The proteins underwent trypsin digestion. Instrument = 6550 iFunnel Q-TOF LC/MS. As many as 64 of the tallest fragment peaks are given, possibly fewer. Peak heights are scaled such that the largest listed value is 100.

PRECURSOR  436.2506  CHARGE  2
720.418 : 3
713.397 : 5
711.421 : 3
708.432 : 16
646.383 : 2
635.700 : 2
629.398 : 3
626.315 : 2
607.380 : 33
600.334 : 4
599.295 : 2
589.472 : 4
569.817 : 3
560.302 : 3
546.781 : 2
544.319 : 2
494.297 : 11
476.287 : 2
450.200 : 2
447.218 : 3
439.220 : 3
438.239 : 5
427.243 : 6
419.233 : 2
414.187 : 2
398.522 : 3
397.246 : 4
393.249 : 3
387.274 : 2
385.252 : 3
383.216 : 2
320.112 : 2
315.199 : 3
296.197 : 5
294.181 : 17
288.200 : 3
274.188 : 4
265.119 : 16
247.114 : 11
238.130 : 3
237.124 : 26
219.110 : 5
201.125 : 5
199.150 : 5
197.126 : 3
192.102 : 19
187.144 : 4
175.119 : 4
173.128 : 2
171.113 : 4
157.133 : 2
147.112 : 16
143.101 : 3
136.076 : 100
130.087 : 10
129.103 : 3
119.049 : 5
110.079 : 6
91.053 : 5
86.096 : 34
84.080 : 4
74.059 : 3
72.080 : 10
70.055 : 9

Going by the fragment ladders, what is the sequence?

For the precursor at m/z 436.2506 in charge state 2+, the neutral mass is 870.487 Da.

Here is the y series, read from the C-terminus and starting from water plus a proton (19.018):
y1 147.112: +128.094 = K
y2 294.181: +147.069 = F
y3 393.249: +99.068 = V
y4 494.297: +101.048 = T
y5 607.380: +113.083 = L/I
y6 708.432: +101.052 = T
From the final y ion to the whole peptide (MH+): 163.06 = Y

Match: YTLTVFK, calculated mass 870.485 Da. Caveat: nothing in these steps tells L from I.

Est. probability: 0.90
Fragment ions:
Imm-Y 136.076
Imm-L/I 86.096
y5 607.380
a2 237.124
y2 294.181
b2 265.119
y6 708.432
y1 147.112
y4 494.297
y1-NH3 130.087
Imm-V 72.080
prec-H2O^2+ 427.243
int(TV) 201.125
Imm-K-NH3 84.080
Imm-T 74.059
y3 393.249
y1-H2O 129.103
b5-H2O 560.302
int(TV-CO) 173.128
y4-H2O 476.287